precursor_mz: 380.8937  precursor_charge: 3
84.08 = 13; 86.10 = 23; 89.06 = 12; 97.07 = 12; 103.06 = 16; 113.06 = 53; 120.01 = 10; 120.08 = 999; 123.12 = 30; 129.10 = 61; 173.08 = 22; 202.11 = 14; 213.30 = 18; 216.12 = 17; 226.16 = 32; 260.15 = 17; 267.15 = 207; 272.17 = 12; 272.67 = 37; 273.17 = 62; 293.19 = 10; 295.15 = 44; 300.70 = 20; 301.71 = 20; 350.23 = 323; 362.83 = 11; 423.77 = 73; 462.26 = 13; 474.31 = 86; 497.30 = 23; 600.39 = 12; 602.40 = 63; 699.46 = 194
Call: FFFPKSRIV (99%)
Formula: C58H85N13O11
Mass error: +8.9 ppm
Bond coverage: 5 of 8
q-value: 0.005
Protein's organism: Homo sapiens
Residues whose order the peaks leave open: S6-V9
Fragment annotation: [(84.08, "immonium K-NH3"), (86.10, "immonium L/I"), (120.08, "immonium F"), (226.16, "internal-PK"), (267.15, "a2"), (293.19, "y5-NH3++"), (295.15, "b2"), (301.71, "y5++"), (350.23, "y6++"), (423.77, "y7++"), (474.31, "y4"), (497.30, "y8++"), (602.40, "y5"), (699.46, "y6")]

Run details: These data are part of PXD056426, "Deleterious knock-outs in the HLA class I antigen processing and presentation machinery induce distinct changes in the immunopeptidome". Organism: Homo sapiens. The sample: strain: HAP1; material: cultured cells; extract: HLA class I immunopeptides (W6/32 immunoprecipitation). The spectra come from peptides that were not subjected to protease digestion. MS2 spectra: HCD, acquired on Q Exactive HF.